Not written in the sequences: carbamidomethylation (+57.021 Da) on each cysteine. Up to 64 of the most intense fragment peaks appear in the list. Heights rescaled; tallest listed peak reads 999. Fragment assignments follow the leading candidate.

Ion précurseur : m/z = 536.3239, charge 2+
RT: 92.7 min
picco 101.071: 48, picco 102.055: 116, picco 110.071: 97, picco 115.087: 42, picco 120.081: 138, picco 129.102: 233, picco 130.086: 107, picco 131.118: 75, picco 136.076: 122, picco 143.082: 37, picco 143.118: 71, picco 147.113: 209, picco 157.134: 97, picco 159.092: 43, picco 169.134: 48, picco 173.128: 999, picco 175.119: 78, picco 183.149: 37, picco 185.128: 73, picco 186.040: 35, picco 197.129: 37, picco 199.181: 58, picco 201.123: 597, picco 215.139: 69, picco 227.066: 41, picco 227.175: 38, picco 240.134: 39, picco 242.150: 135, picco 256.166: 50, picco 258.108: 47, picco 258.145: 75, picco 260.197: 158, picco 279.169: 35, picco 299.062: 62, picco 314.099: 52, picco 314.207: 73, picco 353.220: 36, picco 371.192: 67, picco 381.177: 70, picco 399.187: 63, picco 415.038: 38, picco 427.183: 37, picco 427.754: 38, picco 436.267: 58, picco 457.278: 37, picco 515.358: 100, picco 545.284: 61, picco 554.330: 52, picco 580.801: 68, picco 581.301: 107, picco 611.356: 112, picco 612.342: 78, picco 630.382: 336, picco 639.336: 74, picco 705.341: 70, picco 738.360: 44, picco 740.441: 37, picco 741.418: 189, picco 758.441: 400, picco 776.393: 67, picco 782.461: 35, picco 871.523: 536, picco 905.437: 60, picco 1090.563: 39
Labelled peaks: 147.113 = y1 +K, 260.197 = y2 +L, 515.358 = y5 +AAL, 630.382 = y6 +D, 758.441 = y7 +Q, 871.523 = y8 +L, 436.267 = y8^2, 201.123 = b2 +SL, 314.207 = b3 +L, 129.102 = y1-18, 130.086 = y1-17, 741.418 = y7-17, 427.754 = y8-17^2, 173.128 = a2, 115.087 = int(AA-28), 143.082 = int(AA), 157.134 = int(AL-28), 185.128 = int(AL), 199.181 = int(LL-28), 227.175 = int(LL), 242.150 = int(LQ), 256.166 = int(AAL), 258.108 = int(DAA), 371.192 = int(DAAL), 101.071 = imm Q
Call: SLLQDAALLK (confidence 99%)
Formula: C48H86N12O15 | Precursor error: -0.3 ppm | Backbone bonds with an ion: 6 of 9 | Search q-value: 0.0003

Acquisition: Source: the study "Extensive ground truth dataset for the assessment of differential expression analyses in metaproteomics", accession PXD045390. The digest was prepared with trypsin. Mass spectrometer: Orbitrap Exploris 480. Fragmentation method: HCD.